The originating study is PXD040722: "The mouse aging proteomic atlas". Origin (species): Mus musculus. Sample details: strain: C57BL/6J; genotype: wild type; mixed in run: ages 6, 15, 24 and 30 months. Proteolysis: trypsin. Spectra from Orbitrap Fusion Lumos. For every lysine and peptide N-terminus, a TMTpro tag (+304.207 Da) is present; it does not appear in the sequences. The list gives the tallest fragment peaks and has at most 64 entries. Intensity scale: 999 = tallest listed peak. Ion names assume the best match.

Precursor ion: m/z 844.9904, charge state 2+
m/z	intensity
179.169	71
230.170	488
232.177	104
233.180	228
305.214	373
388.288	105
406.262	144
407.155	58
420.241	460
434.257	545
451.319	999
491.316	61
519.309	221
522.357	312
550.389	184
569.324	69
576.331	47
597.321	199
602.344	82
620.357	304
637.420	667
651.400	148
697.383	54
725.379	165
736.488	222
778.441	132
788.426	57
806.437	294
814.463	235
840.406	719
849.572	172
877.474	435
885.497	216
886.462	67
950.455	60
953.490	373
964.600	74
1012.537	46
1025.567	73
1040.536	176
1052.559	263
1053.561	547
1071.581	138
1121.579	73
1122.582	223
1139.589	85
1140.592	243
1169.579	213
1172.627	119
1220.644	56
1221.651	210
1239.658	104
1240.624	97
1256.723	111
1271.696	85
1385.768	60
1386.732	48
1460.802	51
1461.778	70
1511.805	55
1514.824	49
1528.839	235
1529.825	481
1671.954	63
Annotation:
451.319	y(1) +K
550.389	y(2) +V
637.420	y(3) +S
736.488	y(4) +V
849.572	y(5) +L
964.600	y(6) +D
434.257	b(1) +E
597.321	b(2) +Y
725.379	b(3) +Q
840.406	b(4) +D
953.490	b(5) +L
1052.559	b(6) +V
1139.589	b(7) +S
1121.579	b(7)-H2O
1220.644	b(8)-H2O
406.262	a(1)
569.324	a(2)
697.383	a(3)
407.155	internal YQD
305.214	whole tag
ID: EYQDLVSVK (confidence 99%)
Modifications: only the fixed ones | Molecular formula: C64[13C]14H127N13[15N]4O23 | Precursor mass error: +1.2 ppm | Intensity explained: 42% | From protein: Keratin, type II cytoskeletal 79 (Krt79, Q8VED5) | Precursor neutral mass: 1687.966 Da | Residues whose order the peaks leave open: none